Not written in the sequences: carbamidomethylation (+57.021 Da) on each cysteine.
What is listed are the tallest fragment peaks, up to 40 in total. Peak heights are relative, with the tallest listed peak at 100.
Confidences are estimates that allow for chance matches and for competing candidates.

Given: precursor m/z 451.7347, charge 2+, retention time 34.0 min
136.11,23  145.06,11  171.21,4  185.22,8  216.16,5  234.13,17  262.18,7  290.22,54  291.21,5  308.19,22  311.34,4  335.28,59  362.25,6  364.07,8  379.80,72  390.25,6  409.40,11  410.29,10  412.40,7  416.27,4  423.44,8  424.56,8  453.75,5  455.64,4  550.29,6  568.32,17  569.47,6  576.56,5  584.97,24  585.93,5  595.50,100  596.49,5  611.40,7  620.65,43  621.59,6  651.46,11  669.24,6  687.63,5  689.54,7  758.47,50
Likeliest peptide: GSYFITSK 99%
Elemental formula: C42H63N9O13
Precursor mass error: +0.3 ppm
Matched intensity: 70%
Bond coverage: 5 of 7
Order taken from the database: F4-I5, S7-K8
Ions assigned: 234.13 -> y2, 335.28 -> y3, 595.50 -> y5, 758.47 -> y6, 379.80 -> y6++, 423.44 -> y7++, 145.06 -> b2, 308.19 -> b3, 568.32 -> b5, 669.24 -> b6, 216.16 -> y2-H2O, 290.22 -> b3-H2O, 550.29 -> b5-H2O, 651.46 -> b6-H2O, 136.11 -> imm Y, 569.47 -> b5 isotope, 596.49 -> y5 isotope

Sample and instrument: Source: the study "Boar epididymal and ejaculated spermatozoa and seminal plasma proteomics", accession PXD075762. The sample derives from Sus scrofa domesticus. Digestion was done with trypsin. The spectra come from LTQ Orbitrap Velos, and fragmentation was by CID. Fragment tolerance: 0.5 m/z.